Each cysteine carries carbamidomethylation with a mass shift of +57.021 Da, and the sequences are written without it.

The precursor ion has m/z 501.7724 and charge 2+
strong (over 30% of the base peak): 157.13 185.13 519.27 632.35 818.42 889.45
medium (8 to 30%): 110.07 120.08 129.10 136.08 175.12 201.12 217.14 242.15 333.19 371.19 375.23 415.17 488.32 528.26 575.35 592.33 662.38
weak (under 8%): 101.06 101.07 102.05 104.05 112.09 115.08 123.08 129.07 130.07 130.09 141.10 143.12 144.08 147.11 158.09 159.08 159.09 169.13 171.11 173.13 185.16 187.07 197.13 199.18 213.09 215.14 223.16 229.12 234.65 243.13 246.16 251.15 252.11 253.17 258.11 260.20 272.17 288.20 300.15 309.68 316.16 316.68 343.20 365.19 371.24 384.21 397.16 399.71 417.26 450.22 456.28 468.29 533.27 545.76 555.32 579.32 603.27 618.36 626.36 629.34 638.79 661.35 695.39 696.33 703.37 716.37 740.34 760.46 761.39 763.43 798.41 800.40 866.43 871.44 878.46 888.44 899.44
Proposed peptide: LAGEIWSAR
Probability: 0.99
Close rivals: none
Mods: none; Chemical formula: C45H71N13O13; Calculated mass: 1001.5294 Da; Error: +0.8 ppm; Share of listed intensity explained: 54%; Cleavages seen: 8 of 8; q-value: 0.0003
Matched peaks:
101.07,internal-AG-CO
102.05,imm E
112.09,imm R-NH3
129.07,internal-AG
157.13,a2
158.09,y1-NH3
159.08,internal-SA
159.09,imm W
175.12,y1
185.13,b2
187.07,internal-GE
215.14,internal-EI-CO
242.15,b3
243.13,internal-EI
246.16,y2
258.11,internal-AGE
300.15,internal-GEI
316.16,y3-NH3
316.68,y5++
333.19,y3
343.20,a4
371.19,b4
519.27,y4
632.35,y5
761.39,y6
800.40,y7-H2O
818.42,y7
871.44,y8-H2O
889.45,y8
Apparently also in the isolation window: YNHIPDTSSLSIR/3 at m/z 501.59, with y2 288.20, y3 375.23, b3 415.17, y4 488.32, b4 528.26, y5 575.35, y6 662.38, b6 740.34, y7 763.43, y8 878.46

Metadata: Protein digestion was performed with trypsin. The spectra come from Orbitrap Exploris 480, and fragmentation was by HCD.